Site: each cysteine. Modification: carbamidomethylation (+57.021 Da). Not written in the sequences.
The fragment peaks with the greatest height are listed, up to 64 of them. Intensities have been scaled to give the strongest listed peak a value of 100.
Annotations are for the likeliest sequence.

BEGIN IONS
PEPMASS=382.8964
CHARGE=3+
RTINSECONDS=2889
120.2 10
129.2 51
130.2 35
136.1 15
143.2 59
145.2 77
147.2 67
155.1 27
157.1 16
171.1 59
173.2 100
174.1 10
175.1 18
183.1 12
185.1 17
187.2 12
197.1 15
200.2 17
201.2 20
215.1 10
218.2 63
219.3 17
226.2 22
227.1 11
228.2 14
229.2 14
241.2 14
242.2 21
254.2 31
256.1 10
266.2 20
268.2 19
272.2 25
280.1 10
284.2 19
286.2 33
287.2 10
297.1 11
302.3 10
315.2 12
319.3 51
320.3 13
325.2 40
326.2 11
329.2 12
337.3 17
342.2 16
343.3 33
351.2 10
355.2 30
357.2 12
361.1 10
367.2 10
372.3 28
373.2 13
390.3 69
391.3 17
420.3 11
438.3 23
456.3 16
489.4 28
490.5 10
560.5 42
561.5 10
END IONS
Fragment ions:
173.2	b2
145.2	a2
390.3	y4
147.2	y1
218.2	y2
319.3	y3
129.2	y1-H2O
560.5	y6
286.2	b3
355.2	b4-H2O
489.4	y5
372.3	y4-H2O
155.1	b2-H2O
201.2	y2-NH3
268.2	b3-H2O
200.2	y2-H2O
337.3	y7^2+
391.3	y4 iso1
456.3	b5-H2O or b10-H2O^2+
561.5	y6 iso1
490.5	y5 iso1
ID: TALSTIAVATAK (confidence 99%)
Mods: none | Calculated mass: 1145.6656 Da | Bond coverage: 9 of 11 | Protein match: Titin (TTN, Q8WZ42) | Taxon: Homo sapiens | Measured neutral mass: 1145.667 Da | Residues the ladder does not order: T1-A2, S4-T5

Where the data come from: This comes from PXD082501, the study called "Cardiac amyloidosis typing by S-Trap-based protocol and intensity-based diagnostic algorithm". The sample was taken from Homo sapiens. Sample conditions: material: endomyocardial biopsy, amyloid-rich microdissected area; clinical group: cardiac amyloidosis; extract: S-Trap tryptic digest. Peptides were produced with trypsin as the protease. Peptides were fragmented with HCD and the spectra were recorded on Orbitrap Fusion. Fragment masses are of low resolution, good to about 0.5 m/z.